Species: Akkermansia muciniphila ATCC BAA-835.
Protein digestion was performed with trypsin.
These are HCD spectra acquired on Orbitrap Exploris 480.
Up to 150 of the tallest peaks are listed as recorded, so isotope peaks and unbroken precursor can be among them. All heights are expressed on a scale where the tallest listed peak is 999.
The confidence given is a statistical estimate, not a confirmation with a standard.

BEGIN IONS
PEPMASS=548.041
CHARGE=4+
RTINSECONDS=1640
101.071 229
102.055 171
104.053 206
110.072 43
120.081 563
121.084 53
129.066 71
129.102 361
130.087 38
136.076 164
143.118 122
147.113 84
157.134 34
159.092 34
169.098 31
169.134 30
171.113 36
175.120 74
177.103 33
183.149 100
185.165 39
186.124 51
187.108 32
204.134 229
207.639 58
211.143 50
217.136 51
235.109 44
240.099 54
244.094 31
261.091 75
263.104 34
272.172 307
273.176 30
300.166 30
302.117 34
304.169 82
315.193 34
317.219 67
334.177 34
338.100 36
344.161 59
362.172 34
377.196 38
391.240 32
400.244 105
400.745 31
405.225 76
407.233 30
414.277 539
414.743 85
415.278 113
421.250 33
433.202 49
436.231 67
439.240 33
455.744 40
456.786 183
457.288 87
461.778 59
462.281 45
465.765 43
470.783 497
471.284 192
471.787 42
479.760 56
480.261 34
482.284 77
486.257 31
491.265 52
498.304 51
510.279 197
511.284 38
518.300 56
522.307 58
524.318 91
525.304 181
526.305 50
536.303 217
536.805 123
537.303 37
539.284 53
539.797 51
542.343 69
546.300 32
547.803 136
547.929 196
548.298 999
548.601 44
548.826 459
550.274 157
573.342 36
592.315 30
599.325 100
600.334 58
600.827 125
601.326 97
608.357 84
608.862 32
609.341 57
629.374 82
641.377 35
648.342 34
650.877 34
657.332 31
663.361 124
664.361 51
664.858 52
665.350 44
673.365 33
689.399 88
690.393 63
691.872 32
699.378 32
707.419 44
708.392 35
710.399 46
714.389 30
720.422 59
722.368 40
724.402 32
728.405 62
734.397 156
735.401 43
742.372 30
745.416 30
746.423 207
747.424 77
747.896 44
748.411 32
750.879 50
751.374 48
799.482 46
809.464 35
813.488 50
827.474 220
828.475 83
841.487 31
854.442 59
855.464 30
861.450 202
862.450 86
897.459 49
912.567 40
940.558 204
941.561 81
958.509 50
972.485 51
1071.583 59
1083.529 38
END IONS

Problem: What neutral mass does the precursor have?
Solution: From (m/z − 1.00728) × 4 we get 2188.135 Da.

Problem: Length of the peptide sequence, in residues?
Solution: Length: 20 residues.

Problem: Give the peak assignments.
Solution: 120.081 (imm F) | 470.783 (b9++) | 129.102 (y1-H2O) | 204.134 (y2) | 101.071 (imm Q) | 827.474 (b8) | 536.303 (b10++) | 746.423 (y7) | 104.053 (imm M) | 940.558 (b9) | 861.450 (y8) | 471.284 (b9++ isotope) | 525.304 (y5-NH3) | 102.055 (imm E) | 600.827 (b11++) | 536.805 (b10++ isotope) | 143.118 (int(LG-CO)) | 183.149 (int(PL-CO)) | 601.326 (b11++ isotope) | 689.399 (y6) | 862.450 (y8 isotope) | 147.113 (y1) | 828.475 (b8 isotope) | 941.561 (b9 isotope) | 747.424 (y7 isotope) | 261.091 (int(ME)) | 317.219 (y3) | 728.405 (b7) | 461.778 (b9-H2O++) | 207.639 (y4++) | 121.084 (imm F isotope) | 664.858 (b12++) | 186.124 (y2-H2O) | 972.485 (y9-NH3) | 526.305 (y5-NH3 isotope) | 750.879 (b14++) | 211.143 (int(PL)) | 751.374 (b14++ isotope) | 710.399 (b7-H2O) | 799.482 (a8) | 462.281 (b9-H2O++ isotope) | 471.787 (b9++ 2nd isotope) | 722.368 (b13++) | 912.567 (a9) | 130.087 (y1-NH3) | 537.303 (b10++ 2nd isotope) | 171.113 (int(LG)) | 641.377 (b6) | 809.464 (b8-H2O) | 187.108 (y2-NH3) | 486.257 (y9-H2O++) | 244.094 (int(QD)) | 592.315 (b11-NH3++) | 742.372 (b14-NH3++)

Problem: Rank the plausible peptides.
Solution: LKRGDASVLMEQDGFQPLGK
ID confidence: 0.99

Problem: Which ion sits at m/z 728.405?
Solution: The annotation at m/z 728.405 is b7, which stands for the first 7 residues (LKRGDAS), charge 1+.

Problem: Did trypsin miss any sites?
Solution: Count: 2. Location: after K2 and R3.

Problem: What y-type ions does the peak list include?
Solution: y1, y2, y3, y4, y6, y7 and y8.